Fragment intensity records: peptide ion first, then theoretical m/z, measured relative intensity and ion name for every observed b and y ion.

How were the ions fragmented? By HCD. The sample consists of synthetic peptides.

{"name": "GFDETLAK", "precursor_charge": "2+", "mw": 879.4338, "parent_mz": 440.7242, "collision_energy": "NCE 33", "peaks": [[147.113, 48, "y1"], [205.097, 17, "b2"], [218.150, 47, "y2"], [320.124, 6, "b3"], [331.234, 18, "y3"], [432.282, 22, "y4"], [561.324, 24, "y5"], [676.351, 100, "y6"]]}

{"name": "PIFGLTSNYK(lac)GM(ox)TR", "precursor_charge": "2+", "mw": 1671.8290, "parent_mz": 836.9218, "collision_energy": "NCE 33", "peaks": [[175.119, 30, "y1"], [211.144, 100, "b2"], [276.167, 9, "y2"], [358.213, 23, "b3"], [415.234, 48, "b4"], [480.223, 35, "y4"], [528.318, 11, "b5"], [629.366, 5, "b6"], [680.340, 25, "y5"], [830.441, 17, "b8"], [843.403, 22, "y6"], [957.446, 16, "y7"], [1044.478, 55, "y8"], [1145.526, 74, "y9"], [1258.610, 18, "y10"], [1315.631, 65, "y11"], [1462.699, 74, "y12"]]}

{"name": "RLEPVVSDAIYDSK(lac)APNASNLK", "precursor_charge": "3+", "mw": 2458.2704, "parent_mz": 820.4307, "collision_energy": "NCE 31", "peaks": [[147.113, 28, "y1"], [260.197, 10, "y2"], [270.192, 2, "b2"], [347.716, 16, "b6^2+"], [372.206, 10, "y7^2+"], [374.240, 10, "y3"], [391.232, 9, "b7^2+"], [399.235, 10, "b3"], [448.745, 7, "b8^2+"], [461.272, 8, "y4"], [532.309, 7, "y5"], [551.299, 2, "y10^2+"], [595.356, 13, "b5"], [646.352, 12, "y6"], [679.851, 9, "b12^2+"], [694.425, 15, "b6"], [723.367, 1, "b13^2+"], [743.405, 100, "y7"], [782.404, 2, "y14^2+"], [814.442, 55, "y8"], [896.484, 36, "b8"], [967.521, 41, "b9"], [982.502, 3, "y18^2+"], [1014.558, 21, "y9"], [1080.605, 29, "b10"], [1100.548, 5, "b20^2+"], [1101.590, 12, "y10"], [1216.617, 14, "y11"], [1243.668, 4, "b11"], [1358.695, 4, "b12"], [1379.680, 13, "y12"], [1445.727, 13, "b13"], [1645.843, 2, "b14"], [1716.880, 2, "b15"]]}

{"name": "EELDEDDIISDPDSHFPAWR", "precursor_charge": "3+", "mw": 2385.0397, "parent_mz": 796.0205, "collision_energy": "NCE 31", "peaks": [[175.119, 38, "y1"], [259.092, 61, "b2"], [372.177, 20, "b3"], [450.727, 5, "y7^2+"], [487.203, 33, "b4"], [508.241, 1, "y8^2+"], [529.288, 100, "y4"], [556.767, 75, "y9^2+"], [614.281, 22, "y10^2+"], [616.246, 2, "b5"], [657.797, 24, "y11^2+"], [676.357, 23, "y5"], [714.339, 42, "y12^2+"], [770.881, 18, "y13^2+"], [813.415, 5, "y6"], [828.394, 1, "y14^2+"], [885.908, 17, "y15^2+"], [900.448, 13, "y7"], [929.387, 4, "b16^2+"], [1007.943, 5, "y17^2+"], [1015.474, 17, "y8"], [1064.484, 4, "y18^2+"], [1106.471, 4, "b19^2+"], [1112.527, 54, "y9"], [1227.554, 12, "y10"], [1314.586, 21, "y11"], [1427.670, 25, "y12"], [1540.754, 2, "y13"], [1655.781, 2, "y14"]]}

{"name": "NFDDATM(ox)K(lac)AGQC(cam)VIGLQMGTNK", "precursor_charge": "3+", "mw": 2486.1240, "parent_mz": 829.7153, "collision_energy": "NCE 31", "peaks": [[147.113, 29, "y1"], [261.156, 22, "y2"], [262.119, 14, "b2"], [362.203, 12, "y3"], [377.146, 7, "b3"], [396.208, 1, "y7^2+"], [419.225, 39, "y4"], [481.260, 4, "y9^2+"], [492.173, 9, "b4"], [506.208, 14, "b8^2+"], [541.727, 7, "b9^2+"], [550.265, 29, "y5"], [563.210, 8, "b5"], [570.237, 6, "b10^2+"], [664.257, 10, "b6"], [678.324, 25, "y6"], [763.816, 1, "b13^2+"], [791.408, 9, "y7"], [848.429, 100, "y8"], [961.514, 50, "y9"], [1011.409, 2, "b8"], [1034.960, 2, "b18^2+"], [1060.582, 11, "y10"], [1082.446, 14, "b9"], [1139.467, 5, "b10"], [1171.016, 1, "b21^2+"], [1267.526, 3, "b11"], [1405.693, 1, "y13"]]}

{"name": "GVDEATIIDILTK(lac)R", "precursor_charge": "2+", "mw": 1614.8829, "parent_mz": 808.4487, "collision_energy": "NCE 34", "peaks": [[157.097, 14, "b2"], [175.119, 22, "y1"], [272.124, 20, "b3"], [375.235, 7, "y2"], [401.167, 5, "b4"], [472.204, 4, "b5"], [476.283, 19, "y3"], [573.251, 5, "b6"], [589.367, 21, "y4"], [686.336, 2, "b7"], [702.451, 51, "y5"], [817.478, 57, "y6"], [930.562, 100, "y7"], [1043.646, 49, "y8"], [1144.694, 64, "y9"], [1215.731, 27, "y10"], [1344.773, 5, "y11"], [1441.778, 1, "b13"], [1459.800, 7, "y12"]]}